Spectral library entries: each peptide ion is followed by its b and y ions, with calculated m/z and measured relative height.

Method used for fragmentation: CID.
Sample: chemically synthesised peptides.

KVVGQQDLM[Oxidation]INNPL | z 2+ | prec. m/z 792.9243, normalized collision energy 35
228.171 5 b_2+
229.155 217 y_2+
327.239 95 b_3+
343.198 162 y_3+
378.206 3 b_7++
384.261 12 b_4+
434.748 2 b_8++
457.241 117 y_4+
508.266 6 b_9++
512.319 71 b_5+
564.808 15 b_10++
570.325 161 y_5+
621.829 27 b_11++
640.378 120 b_6+
678.851 411 b_12++
717.360 281 y_6+
727.377 209 b_13++
755.405 101 b_7+
830.444 62 y_7+
868.489 310 b_8+
945.471 63 y_8+
1015.524 375 b_9+
1073.530 74 y_9+
1128.608 406 b_10+
1201.588 14 y_10+
1242.651 357 b_11+
1258.610 239 y_11+
1356.694 999 b_12+
1357.678 679 y_12+

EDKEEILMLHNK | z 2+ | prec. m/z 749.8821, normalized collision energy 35
245.077 51 b_2+
261.156 283 y_2+
373.172 92 b_3+
378.215 17 y_6++
398.215 469 y_3+
429.216 37 b_7++
499.279 52 y_8++
502.214 283 b_4+
511.299 631 y_4+
551.278 70 b_9++
563.800 164 y_9++
619.808 258 b_10++
627.847 918 y_10++
631.257 263 b_5+
642.339 999 y_5+
676.829 668 b_11++
685.361 999 y_11++
744.341 6 b_6+
755.423 466 y_6+
857.425 344 b_7+
868.507 637 y_7+
988.466 238 b_8+
997.550 626 y_8+
1101.550 256 b_9+
1126.593 549 y_9+
1238.609 410 b_10+
1254.688 17 y_10+
1352.651 115 b_11+
1369.714 12 y_11+

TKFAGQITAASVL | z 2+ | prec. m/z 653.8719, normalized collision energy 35
230.150 160 b_2+
231.170 100 y_2+
317.171 4 b_6++
318.202 71 y_3+
373.713 2 b_7++
377.218 25 b_3+
389.239 78 y_4+
424.237 68 b_8++
448.255 130 b_4+
460.277 73 y_5+
495.274 51 b_10++
505.277 74 b_5+
538.790 146 b_11++
561.324 208 y_6+
588.325 999 b_12++
603.348 10 y_12++
633.336 291 b_6+
674.408 140 y_7+
746.420 459 b_7+
802.467 54 y_8+
847.467 232 b_8+
859.488 76 y_9+
918.504 274 b_9+
930.525 50 y_10+
989.541 580 b_10+
1076.573 288 b_11+
1077.594 247 y_11+
1175.642 82 b_12+

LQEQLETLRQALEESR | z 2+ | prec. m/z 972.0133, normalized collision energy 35
371.193 71 b_3+
391.194 213 y_3+
494.762 9 y_8++
499.251 48 b_4+
520.236 75 y_4+
551.304 28 y_9++
556.309 7 b_9++
601.828 300 y_10++
612.335 36 b_5+
620.338 9 b_10++
633.320 129 y_5+
655.857 10 b_11++
666.349 40 y_11++
704.357 208 y_6+
712.399 26 b_12++
722.891 130 y_12++
741.378 53 b_6+
786.921 606 y_13++
832.416 335 y_7+
841.441 19 b_14++
842.425 87 b_7+
851.442 168 y_14++
884.957 32 b_15++
915.471 62 y_15++
955.509 77 b_8+
988.517 22 y_8+
1101.601 28 y_9+
1111.611 275 b_9+
1202.649 152 y_10+
1239.669 130 b_10+
1310.706 176 b_11+
1331.691 20 y_11+
1423.790 236 b_12+
1444.775 4 y_12+
1552.833 643 b_13+
1572.834 4 y_13+
1681.875 999 b_14+
1701.877 5 y_14+
1768.908 238 b_15+